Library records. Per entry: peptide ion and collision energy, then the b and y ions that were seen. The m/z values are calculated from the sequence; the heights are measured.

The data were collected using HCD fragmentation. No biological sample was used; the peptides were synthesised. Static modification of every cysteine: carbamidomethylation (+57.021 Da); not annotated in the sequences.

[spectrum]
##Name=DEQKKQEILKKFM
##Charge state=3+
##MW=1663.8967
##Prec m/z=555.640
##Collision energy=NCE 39
M/Z       I(rel)    assignment
-----------------------------
150.06    100       y1
245.08    79        b2
251.12    4         b4^2
297.13    79        y2
315.17    4         b5^2
333.70    10        y5^2
373.14    23        b3
379.20    10        b6^2
390.25    7         y6^2
425.22    87        y3
443.72    13        b7^2
454.77    4         y7^2
553.32    60        y4
582.84    21        y9^2
620.85    8         b10^2
629.33    16        b5
646.89    18        y10^2
666.40    45        y5
684.90    14        b11^2
710.92    5         y11^2
757.38    9         b6
758.43    5         b12^2
779.48    14        y6
886.43    19        b7
908.53    7         y7
999.51    9         b8
1036.59   5         y8
1112.59   9         b9

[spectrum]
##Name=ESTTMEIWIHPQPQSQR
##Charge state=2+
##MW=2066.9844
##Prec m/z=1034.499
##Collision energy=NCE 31
M/Z       I(rel)    assignment
-----------------------------
175.12    7         y1
390.21    2         y3
489.25    3         y8^2
550.22    3         b5
615.32    23        y5
638.83    6         y10^2
679.26    8         b6
695.37    3         y11^2
743.38    3         y6
759.89    2         y12^2
792.34    8         b7
840.43    100       y7
977.49    67        y8
1090.58   20        y9
1228.57   6         b10
1276.65   27        y10
1389.74   3         y11
1453.68   3         b12
1518.78   3         y12

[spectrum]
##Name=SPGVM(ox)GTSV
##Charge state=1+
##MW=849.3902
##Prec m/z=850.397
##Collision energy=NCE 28
M/Z       I(rel)    assignment
-----------------------------
118.09    1         y1
185.09    13        b2
205.12    3         y2
242.11    27        b3
306.17    4         y3
341.18    47        b4
363.19    3         y4
488.22    100       b5
510.22    100       y5
545.24    29        b6
609.29    17        y6
646.29    69        b7
666.31    21        y7
733.32    38        b8
763.37    56        y8

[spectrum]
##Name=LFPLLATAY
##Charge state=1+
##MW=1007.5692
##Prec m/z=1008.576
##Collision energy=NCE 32
M/Z       I(rel)    assignment
-----------------------------
182.08    7         y1
253.12    10        y2
261.16    64        b2
354.17    9         y3
358.21    100       b3
425.20    7         y4
471.30    79        b4
538.29    7         y5
584.38    50        b5
651.37    4         y6
655.42    47        b6
748.42    63        y7
756.47    12        b7
827.50    6         b8
895.49    3         y8

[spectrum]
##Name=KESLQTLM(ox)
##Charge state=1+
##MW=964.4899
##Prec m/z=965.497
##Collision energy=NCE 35
M/Z       I(rel)    assignment
-----------------------------
166.05    100       y1
258.14    55        b2
279.14    63        y2
345.18    32        b3
380.18    31        y3
458.26    50        b4
508.24    25        y4
586.32    87        b5
687.37    61        b6
800.45    94        b7

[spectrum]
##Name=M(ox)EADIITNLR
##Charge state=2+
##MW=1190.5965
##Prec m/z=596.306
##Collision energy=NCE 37
M/Z       I(rel)    assignment
-----------------------------
175.12    73        y1
277.09    50        b2
288.20    10        y2
348.12    24        b3
402.25    13        y3
463.15    25        b4
503.29    62        y4
616.38    100       y5
729.46    71        y6
844.49    82        y7
915.53    74        y8
1044.57   17        y9

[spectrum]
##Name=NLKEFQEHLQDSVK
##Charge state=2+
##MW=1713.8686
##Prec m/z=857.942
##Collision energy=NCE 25
M/Z       I(rel)    assignment
-----------------------------
228.13    17        b2
333.21    38        y3
356.23    7         b3
448.24    14        y4
485.27    24        b4
576.30    14        y5
632.34    18        b5
680.33    5         y11^2
689.38    14        y6
691.84    5         b11^2
735.35    20        b12^2
744.38    100       y12^2
760.40    6         b6
784.89    44        b13^2
800.92    15        y13^2
826.44    32        y7
889.44    14        b7
955.48    20        y8
1026.50   8         b8
1083.54   18        y9
1139.58   15        b9
1230.61   44        y10
1267.64   6         b10
1359.65   54        y11
1382.67   34        b11
1487.75   14        y12

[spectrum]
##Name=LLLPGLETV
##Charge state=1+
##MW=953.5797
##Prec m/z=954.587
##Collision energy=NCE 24
M/Z       I(rel)    assignment
-----------------------------
219.13    1         y2
227.18    1         b2
340.26    1         b3
348.18    1         y3
437.31    1         b4
461.26    1         y4
494.33    3         b5
518.28    1         y5
607.42    11        b6
615.33    100       y6
728.42    19        y7
736.46    13        b7
837.51    7         b8
841.50    1         y8

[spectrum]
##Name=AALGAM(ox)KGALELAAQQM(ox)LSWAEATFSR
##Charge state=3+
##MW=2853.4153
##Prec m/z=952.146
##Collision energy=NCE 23
M/Z       I(rel)    assignment
-----------------------------
175.12    38        y1
262.15    42        y2
313.19    18        b4
409.22    34        y3
510.27    42        y4
515.27    26        b11^2
571.82    33        b12^2
581.30    47        y5
607.33    45        b13^2
642.85    27        b14^2
659.35    37        b7
706.88    26        b15^2
710.35    74        y6
721.84    27        y12^2
770.91    23        b16^2
781.38    88        y7
821.39    37        y14^2
844.43    83        b17^2
900.50    24        b10
900.97    34        b18^2
944.49    58        b19^2
967.46    78        y8
1054.50   100       y9
1167.58   30        y10
1173.09   35        b23^2
1213.66   48        b13
1284.70   60        b14
1314.61   36        y11